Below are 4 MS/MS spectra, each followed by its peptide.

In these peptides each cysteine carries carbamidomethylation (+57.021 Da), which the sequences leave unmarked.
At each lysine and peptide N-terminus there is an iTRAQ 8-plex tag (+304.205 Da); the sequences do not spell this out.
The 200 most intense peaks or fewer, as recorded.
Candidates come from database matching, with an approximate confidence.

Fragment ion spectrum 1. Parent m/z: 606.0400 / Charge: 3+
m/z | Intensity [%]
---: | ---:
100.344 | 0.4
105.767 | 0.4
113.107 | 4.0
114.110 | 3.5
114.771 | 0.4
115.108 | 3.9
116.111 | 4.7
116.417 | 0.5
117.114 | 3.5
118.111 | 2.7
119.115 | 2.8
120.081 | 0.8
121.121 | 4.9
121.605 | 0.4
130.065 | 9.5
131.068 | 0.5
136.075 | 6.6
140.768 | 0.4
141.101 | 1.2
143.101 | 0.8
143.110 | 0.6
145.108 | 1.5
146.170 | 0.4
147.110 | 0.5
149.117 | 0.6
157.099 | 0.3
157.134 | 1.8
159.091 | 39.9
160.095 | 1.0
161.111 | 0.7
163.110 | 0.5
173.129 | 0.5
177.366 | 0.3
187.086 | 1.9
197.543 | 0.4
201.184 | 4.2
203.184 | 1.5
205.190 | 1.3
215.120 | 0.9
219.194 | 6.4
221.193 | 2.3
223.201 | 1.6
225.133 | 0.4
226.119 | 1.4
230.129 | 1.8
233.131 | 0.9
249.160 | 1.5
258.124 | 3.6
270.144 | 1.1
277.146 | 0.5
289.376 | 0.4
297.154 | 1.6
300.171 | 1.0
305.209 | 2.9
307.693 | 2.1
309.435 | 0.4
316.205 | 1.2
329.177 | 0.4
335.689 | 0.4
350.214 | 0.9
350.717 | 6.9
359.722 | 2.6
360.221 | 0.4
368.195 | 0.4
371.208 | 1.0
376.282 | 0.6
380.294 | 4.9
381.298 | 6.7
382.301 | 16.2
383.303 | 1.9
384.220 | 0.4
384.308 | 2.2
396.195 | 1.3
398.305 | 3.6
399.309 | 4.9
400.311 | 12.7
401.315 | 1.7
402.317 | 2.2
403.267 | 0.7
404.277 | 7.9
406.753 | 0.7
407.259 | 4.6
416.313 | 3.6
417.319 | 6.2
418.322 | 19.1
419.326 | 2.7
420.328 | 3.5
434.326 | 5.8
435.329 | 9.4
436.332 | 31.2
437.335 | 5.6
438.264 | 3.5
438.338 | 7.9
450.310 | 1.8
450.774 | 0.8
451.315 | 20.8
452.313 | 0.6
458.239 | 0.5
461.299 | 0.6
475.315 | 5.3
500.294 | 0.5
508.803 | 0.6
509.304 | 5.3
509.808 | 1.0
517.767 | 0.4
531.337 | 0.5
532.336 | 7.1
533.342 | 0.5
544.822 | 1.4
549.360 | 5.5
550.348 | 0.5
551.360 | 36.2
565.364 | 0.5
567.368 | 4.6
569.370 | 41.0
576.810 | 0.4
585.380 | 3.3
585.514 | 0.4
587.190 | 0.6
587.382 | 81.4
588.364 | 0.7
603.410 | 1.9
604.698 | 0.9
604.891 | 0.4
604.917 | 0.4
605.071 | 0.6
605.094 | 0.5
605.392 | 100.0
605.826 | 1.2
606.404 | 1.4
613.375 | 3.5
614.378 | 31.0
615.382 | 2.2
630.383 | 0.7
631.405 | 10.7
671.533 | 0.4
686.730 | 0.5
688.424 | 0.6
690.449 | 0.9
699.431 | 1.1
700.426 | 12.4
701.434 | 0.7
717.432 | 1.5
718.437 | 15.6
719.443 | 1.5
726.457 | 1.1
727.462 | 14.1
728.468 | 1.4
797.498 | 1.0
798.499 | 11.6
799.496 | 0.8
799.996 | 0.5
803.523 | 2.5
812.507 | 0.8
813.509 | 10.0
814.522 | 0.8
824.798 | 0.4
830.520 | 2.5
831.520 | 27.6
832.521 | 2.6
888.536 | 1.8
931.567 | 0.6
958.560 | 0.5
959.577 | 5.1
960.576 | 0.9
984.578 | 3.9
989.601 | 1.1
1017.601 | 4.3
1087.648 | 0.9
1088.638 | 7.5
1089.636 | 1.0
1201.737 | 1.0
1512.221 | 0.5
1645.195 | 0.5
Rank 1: VAGVSLWALYK as its M+1 isotope [confident, 99%]
Theoretical neutral mass: 1814.0916 Da; Protein match: 40S ribosomal protein S23 (PTTT1_LOCUS29225, A0A8J9S7H6)
Labelled peaks:
113.107  tag reporter
114.110  tag reporter
115.108  tag reporter
116.111  tag reporter
117.114  tag reporter
118.111  tag reporter
119.115  tag reporter
121.121  tag reporter
136.075  immonium Y
159.091  immonium W
160.095  immonium W+i
305.209  cleaved tag
307.693  y2^2
371.208  int. LWA
376.282  a1
404.277  b1
451.315  y1
458.239  int. SLWA
475.315  b2
532.336  b3
533.342  b3+i
603.410  a4
614.378  y2
615.382  y2+i
631.405  b4
700.426  b5-18
701.434  b5-18+i
718.437  b5
719.443  b5+i
727.462  y3
728.468  y3+i
798.499  y4
799.496  y4+i
803.523  a6
813.509  b6-18
831.520  b6
832.521  b6+i
984.578  y5
989.601  a7
1017.601  b7
1088.638  b8
1089.636  b8+i

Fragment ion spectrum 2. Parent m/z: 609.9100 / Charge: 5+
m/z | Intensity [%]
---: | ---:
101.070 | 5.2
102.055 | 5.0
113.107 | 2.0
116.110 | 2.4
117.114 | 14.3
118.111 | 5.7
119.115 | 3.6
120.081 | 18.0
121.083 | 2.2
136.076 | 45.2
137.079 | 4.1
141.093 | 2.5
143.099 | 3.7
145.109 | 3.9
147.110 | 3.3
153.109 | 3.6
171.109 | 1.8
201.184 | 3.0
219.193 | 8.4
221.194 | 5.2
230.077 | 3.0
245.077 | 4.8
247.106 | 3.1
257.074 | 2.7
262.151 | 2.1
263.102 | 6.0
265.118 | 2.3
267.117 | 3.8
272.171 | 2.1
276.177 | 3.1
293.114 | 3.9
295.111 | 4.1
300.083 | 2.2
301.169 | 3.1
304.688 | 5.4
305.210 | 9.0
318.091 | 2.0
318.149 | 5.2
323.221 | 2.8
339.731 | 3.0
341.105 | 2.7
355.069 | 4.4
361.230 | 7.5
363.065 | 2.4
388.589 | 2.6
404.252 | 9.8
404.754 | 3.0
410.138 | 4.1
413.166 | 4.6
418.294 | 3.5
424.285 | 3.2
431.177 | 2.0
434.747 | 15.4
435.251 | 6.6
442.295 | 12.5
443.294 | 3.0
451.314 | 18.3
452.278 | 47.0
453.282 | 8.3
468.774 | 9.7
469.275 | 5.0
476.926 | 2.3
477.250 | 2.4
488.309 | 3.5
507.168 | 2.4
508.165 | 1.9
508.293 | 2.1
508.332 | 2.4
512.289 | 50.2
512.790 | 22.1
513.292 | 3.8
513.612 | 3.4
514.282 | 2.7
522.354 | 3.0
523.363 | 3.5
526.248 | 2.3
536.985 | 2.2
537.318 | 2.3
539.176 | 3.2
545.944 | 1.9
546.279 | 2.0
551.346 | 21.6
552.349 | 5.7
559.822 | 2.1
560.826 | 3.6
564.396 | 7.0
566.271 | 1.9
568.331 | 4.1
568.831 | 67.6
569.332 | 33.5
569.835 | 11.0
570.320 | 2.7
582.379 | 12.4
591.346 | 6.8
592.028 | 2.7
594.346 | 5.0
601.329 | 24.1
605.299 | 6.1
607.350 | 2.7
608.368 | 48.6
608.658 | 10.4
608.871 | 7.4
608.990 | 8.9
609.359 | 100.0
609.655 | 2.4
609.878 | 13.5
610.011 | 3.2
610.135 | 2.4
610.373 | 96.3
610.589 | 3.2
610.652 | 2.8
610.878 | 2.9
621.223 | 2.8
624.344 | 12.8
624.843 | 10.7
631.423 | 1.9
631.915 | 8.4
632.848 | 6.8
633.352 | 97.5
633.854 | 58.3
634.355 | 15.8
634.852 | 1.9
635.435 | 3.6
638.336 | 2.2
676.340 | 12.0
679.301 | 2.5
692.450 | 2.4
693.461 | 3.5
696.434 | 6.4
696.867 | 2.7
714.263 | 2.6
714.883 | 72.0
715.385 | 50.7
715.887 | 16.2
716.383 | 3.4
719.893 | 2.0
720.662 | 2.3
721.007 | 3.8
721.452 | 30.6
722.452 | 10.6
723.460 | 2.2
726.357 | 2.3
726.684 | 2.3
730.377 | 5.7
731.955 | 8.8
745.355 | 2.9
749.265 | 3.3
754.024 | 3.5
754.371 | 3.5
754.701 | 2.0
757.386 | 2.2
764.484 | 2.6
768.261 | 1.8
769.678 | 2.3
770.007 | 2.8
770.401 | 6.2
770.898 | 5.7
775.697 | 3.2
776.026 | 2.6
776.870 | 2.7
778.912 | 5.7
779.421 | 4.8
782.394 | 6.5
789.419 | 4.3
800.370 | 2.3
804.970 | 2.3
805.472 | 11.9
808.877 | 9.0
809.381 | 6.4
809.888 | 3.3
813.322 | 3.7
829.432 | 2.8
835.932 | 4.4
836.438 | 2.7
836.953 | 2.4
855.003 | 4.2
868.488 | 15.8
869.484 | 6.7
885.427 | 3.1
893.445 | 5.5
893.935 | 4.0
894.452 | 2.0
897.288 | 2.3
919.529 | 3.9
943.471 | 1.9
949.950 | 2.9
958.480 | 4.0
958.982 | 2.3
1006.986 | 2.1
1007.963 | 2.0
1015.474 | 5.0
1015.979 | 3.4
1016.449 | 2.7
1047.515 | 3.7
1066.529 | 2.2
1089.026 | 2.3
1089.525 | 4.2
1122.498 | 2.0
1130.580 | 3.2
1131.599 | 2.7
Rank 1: FVGLM(ox)FDEDNQYELSEERAK as its M+1 isotope [confident, 99%]
Theoretical neutral mass: 3043.5058 Da; Protein match: Flavodoxin-like domain-containing protein (PTTT1_LOCUS35102, A0A8J9X989)
Labelled peaks:
101.070  immonium Q
102.055  immonium E
113.107  tag reporter
116.110  tag reporter
117.114  tag reporter
118.111  tag reporter
119.115  tag reporter
136.076  immonium Y
137.079  immonium Y+i
230.077  int. DN
245.077  int. DE
263.102  int. FD
265.118  int. YE-28
267.117  int. M(ox)F-28
293.114  int. YE
295.111  int. M(ox)F
305.210  cleaved tag
318.149  int. GLM(ox)
339.731  y3^2
404.252  y4^2
404.754  y4^2+i
410.138  int. M(ox)FD
424.285  a1
451.314  y1
452.278  b1
453.282  b1+i
468.774  y5^2
469.275  y5^2+i
476.926  y9^3
507.168  int. FDED
512.289  y6^2
512.790  y6^2+i
513.292  y6^2+2i
522.354  y2
539.176  int. M(ox)FDE
551.346  b2
552.349  b2+i
559.822  y7-18^2
568.831  y7^2
569.332  y7^2+i
569.835  y7^2+2i
624.344  y8-18^2
624.843  y8-18^2+i
633.352  y8^2
633.854  y8^2+i
634.355  y8^2+2i
634.852  y8^2+3i
693.461  a4
714.883  y9^2
715.385  y9^2+i
715.887  y9^2+2i
716.383  y9^2+3i
721.452  b4
722.452  b4+i
723.460  b4+2i
770.401  y10-17^2
770.898  y10-17^2+i
778.912  y10^2
835.932  y11^2
836.438  y11^2+i
868.488  b5
869.484  b5+i
893.445  y12^2
1015.474  y14^2
1015.979  y14^2+i
1130.580  b7

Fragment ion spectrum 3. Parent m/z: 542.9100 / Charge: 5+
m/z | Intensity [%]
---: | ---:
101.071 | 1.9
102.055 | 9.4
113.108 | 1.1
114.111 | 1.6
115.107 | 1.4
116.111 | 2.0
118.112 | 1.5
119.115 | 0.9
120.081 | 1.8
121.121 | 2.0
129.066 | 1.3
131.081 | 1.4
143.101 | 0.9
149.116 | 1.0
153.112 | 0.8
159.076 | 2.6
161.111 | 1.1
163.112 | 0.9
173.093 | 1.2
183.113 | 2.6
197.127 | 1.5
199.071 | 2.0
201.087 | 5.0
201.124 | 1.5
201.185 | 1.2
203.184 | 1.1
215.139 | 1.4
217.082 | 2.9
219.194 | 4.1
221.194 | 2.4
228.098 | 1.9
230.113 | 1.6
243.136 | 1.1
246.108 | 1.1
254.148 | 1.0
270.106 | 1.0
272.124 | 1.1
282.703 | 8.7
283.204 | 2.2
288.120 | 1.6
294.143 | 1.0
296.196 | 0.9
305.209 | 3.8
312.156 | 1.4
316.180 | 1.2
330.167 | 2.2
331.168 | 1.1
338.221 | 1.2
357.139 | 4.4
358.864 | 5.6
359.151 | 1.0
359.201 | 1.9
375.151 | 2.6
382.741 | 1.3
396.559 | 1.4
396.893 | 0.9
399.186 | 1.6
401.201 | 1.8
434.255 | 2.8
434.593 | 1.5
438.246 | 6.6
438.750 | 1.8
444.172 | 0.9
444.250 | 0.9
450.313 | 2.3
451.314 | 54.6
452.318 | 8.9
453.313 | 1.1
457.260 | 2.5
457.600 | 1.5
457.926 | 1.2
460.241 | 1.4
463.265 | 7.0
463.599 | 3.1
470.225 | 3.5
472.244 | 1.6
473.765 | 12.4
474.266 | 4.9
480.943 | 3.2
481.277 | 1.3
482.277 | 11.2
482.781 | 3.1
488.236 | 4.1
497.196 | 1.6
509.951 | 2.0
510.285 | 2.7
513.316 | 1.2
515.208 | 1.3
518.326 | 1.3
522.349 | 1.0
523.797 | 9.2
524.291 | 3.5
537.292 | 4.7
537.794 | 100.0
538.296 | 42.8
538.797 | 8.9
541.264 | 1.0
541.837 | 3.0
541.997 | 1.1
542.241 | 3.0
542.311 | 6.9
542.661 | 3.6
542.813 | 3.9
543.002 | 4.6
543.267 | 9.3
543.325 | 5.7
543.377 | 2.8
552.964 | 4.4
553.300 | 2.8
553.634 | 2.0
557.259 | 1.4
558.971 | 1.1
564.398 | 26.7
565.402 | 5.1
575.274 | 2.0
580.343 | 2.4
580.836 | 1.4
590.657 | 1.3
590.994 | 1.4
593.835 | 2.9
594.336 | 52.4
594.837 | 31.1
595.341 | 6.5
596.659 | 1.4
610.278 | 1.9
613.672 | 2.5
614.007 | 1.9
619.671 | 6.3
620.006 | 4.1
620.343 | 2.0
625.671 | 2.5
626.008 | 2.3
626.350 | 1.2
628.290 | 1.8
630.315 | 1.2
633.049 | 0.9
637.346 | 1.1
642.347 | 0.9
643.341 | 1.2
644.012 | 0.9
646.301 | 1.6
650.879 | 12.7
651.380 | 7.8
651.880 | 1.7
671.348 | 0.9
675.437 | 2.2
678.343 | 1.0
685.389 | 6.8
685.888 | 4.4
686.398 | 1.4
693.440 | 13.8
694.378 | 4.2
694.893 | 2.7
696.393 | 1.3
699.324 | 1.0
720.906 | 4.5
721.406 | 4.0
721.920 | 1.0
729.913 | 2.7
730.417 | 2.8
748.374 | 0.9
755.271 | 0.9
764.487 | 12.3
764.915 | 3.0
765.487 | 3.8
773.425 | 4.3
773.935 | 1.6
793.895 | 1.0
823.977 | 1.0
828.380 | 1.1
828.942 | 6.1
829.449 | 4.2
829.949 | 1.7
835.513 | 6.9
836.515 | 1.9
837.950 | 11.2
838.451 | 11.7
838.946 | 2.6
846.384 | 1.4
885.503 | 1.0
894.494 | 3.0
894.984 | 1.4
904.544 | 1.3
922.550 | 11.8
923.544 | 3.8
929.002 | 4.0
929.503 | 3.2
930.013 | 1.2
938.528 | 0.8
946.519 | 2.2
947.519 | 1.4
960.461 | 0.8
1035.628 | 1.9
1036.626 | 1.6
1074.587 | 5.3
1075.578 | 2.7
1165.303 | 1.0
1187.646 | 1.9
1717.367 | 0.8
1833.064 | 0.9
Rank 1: RGEVEAQIISASELSAAELK as its M+1 isotope [confident, 99%]
Theoretical neutral mass: 2708.5170 Da; Protein match: ATP synthase subunit O, mitochondrial (PTTT1_LOCUS46706, A0A8J9SHL9)
Labelled peaks:
101.071  immonium Q
102.055  immonium E
113.108  tag reporter
114.111  tag reporter
115.107  tag reporter
116.111  tag reporter
118.112  tag reporter
119.115  tag reporter
121.121  tag reporter
131.081  int. SA-28
159.076  int. SA
173.093  int. EA-28
183.113  int. IS-18
199.071  int. SE-18
201.087  int. EA
201.124  int. IS
217.082  int. SE
228.098  int. SAS-18
230.113  int. SAA
246.108  int. SAS
272.124  int. AAE
282.703  y2^2
283.204  y2^2+i
305.209  cleaved tag
338.221  y3-18^2
359.151  int. SAAE
375.151  int. SASE
382.741  y4^2
401.201  int. ASEL
438.246  b5^2
438.750  b5^2+i
451.314  y1
452.318  y1+i
473.765  b6^2
474.266  b6^2+i
518.326  b2
537.794  b7^2
538.296  b7^2+i
538.797  b7^2+2i
564.398  y2
565.402  y2+i
594.336  b8^2
594.837  b8^2+i
595.341  b8^2+2i
626.350  y9^2
650.879  b9^2
651.380  b9^2+i
651.880  b9^2+2i
675.437  y3-18
685.389  b10-18^2
685.888  b10-18^2+i
693.440  y3
694.378  b10^2
696.393  y11-18^2
720.906  b11-18^2
721.406  b11-18^2+i
729.913  b11^2
730.417  b11^2+i
764.487  y4
764.915  b12-17^2
765.487  y4+i
773.425  b12^2
828.942  b13-18^2
829.449  b13-18^2+i
829.949  b13-18^2+2i
835.513  y5
836.515  y5+i
837.950  b13^2
838.451  b13^2+i
838.946  b13^2+2i
894.494  b14^2
904.544  y6-18
922.550  y6
929.002  b15-18^2
929.503  b15-18^2+i
930.013  b15-18^2+2i
946.519  b6
947.519  b6+i
1035.628  y7
1036.626  y7+i
1074.587  b7
1187.646  b8

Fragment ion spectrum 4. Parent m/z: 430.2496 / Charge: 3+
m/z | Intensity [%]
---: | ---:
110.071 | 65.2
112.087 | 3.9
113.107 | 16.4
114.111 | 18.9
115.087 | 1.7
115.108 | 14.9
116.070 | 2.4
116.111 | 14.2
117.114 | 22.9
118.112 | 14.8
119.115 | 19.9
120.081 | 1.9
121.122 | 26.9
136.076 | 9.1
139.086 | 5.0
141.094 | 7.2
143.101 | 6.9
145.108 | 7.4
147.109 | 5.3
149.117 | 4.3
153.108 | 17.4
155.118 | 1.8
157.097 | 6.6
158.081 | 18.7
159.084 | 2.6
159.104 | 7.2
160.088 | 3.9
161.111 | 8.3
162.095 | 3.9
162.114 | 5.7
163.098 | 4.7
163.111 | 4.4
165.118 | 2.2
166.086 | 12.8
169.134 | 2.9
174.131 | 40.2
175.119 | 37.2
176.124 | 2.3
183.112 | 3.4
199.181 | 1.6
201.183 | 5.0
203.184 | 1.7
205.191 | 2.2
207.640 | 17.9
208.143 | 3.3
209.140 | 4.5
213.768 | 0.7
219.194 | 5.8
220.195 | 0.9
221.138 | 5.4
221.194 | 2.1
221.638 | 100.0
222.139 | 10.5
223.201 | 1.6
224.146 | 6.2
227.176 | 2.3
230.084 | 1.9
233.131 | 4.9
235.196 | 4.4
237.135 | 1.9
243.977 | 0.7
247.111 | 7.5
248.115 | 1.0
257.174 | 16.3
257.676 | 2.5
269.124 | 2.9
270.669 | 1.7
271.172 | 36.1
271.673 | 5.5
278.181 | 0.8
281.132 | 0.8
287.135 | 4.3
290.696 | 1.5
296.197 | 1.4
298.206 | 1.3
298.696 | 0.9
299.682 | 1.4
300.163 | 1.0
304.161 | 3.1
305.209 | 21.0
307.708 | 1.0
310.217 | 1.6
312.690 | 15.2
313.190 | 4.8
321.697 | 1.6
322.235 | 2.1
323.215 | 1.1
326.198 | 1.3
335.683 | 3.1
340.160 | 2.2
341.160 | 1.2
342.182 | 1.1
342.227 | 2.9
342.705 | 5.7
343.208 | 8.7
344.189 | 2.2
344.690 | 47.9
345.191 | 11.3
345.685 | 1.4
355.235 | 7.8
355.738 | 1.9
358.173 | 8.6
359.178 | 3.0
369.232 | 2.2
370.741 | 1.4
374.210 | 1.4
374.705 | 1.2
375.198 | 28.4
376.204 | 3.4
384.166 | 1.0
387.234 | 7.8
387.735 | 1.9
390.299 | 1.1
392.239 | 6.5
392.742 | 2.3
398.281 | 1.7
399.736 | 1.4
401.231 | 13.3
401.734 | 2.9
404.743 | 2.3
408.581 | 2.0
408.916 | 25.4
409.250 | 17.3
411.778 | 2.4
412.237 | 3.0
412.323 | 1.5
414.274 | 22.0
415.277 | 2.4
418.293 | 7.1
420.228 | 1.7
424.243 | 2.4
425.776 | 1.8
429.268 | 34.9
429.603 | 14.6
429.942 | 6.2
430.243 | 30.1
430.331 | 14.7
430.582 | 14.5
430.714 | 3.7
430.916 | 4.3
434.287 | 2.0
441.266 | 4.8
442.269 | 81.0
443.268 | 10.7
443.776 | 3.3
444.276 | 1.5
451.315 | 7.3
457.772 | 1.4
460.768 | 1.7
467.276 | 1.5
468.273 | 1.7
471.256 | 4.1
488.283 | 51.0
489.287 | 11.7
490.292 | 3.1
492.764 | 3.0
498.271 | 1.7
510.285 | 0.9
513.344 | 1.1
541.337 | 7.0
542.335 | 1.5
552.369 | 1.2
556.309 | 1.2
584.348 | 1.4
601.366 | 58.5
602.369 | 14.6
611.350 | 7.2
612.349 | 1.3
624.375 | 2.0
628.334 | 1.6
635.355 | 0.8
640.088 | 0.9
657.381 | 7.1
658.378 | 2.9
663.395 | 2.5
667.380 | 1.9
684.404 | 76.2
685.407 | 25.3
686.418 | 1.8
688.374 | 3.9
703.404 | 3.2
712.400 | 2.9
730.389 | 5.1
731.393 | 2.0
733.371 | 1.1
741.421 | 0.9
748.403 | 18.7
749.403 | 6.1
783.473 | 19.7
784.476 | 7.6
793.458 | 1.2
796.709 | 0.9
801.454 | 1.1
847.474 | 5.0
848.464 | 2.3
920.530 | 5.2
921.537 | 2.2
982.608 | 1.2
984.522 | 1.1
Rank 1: HVM(ox)IIAQ(deam)R [confident, 99%]
Theoretical neutral mass: 1287.7276 Da; Protein match: 40S ribosomal protein S7 (PTTT1_LOCUS36944, A0A8J9T8U1)
Labelled peaks:
110.071  immonium H
112.087  immonium R-17
113.107  tag reporter
114.111  tag reporter
115.108  tag reporter
116.111  tag reporter
117.114  tag reporter
118.112  tag reporter
119.115  tag reporter
121.122  tag reporter
175.119  y1
176.124  y1+i
199.181  int. II-28
221.638  b1^2
222.139  b1^2+i
227.176  int. II
247.111  int. VM(ox)
248.115  int. VM(ox)+i
271.172  b2^2
271.673  b2^2+i
287.135  y2-17
304.161  y2
335.683  b3-18^2
342.705  y6-64^2
344.690  b3^2
345.191  b3^2+i
358.173  y3-17
359.178  y3-17+i
374.210  int. M(ox)II
374.705  y6^2
375.198  y3
376.204  y3+i
392.239  y7-64^2
392.742  y7-64^2+i
401.231  b4^2
401.734  b4^2+i
408.916  prec-64^3
409.250  prec-64^3+i
414.274  a1
415.277  a1+i
424.243  y7^2
442.269  b1
443.268  b1+i
457.772  b5^2
471.256  y4-17
488.283  y4
489.287  y4+i
490.292  y4+2i
513.344  a2
541.337  b2
542.335  b2+i
584.348  y5-17
601.366  y5
602.369  y5+i
624.375  b3-64
684.404  y6-64
685.407  y6-64+i
688.374  b3
748.403  y6
749.403  y6+i
783.473  y7-64
784.476  y7-64+i
801.454  b4
847.474  y7

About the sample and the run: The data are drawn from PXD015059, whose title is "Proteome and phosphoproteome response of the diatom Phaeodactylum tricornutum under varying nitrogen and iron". Sample source (organism): Phaeodactylum tricornutum. Sample details: material: cells. Proteins were subjected to digestion with trypsin. Spectrometer: LTQ Orbitrap Velos.